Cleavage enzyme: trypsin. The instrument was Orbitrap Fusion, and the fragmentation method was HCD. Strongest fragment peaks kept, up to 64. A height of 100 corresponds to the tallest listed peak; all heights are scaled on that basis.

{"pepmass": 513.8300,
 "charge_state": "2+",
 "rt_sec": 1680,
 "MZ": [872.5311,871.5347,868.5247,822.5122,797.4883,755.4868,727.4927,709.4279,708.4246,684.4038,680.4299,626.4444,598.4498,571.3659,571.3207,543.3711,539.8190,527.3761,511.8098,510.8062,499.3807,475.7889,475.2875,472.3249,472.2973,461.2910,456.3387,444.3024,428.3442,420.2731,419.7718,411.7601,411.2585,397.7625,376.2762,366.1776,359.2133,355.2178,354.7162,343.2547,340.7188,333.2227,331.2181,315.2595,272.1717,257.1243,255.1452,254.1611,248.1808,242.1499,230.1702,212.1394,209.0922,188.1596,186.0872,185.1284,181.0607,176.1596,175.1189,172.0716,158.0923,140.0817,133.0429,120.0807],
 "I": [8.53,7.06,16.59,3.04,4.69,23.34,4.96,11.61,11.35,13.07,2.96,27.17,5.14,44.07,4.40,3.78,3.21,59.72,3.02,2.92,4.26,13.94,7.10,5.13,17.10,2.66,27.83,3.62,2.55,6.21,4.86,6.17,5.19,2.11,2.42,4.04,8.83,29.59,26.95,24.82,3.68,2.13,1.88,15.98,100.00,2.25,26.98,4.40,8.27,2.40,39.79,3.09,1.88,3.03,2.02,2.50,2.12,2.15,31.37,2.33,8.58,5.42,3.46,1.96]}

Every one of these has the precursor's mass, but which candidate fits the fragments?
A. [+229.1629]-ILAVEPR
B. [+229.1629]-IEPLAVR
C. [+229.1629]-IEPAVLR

Selected: A, [+229.1629]-ILAVEPR.

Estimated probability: 0.99
What each peak is: 175.1189 -> y1, 272.1717 -> y2, 571.3207 -> y5, 684.4038 -> y6, 343.2547 -> b1, 456.3387 -> b2, 527.3761 -> b3, 626.4444 -> b4, 755.4868 -> b5, 158.0923 -> y1-NH3, 254.1611 -> y2-H2O, 255.1452 -> y2-NH3, 315.2595 -> a1, 428.3442 -> a2, 499.3807 -> a3, 598.4498 -> a4, 727.4927 -> a5, 185.1284 -> internal-LA, 230.1702 -> cleaved tag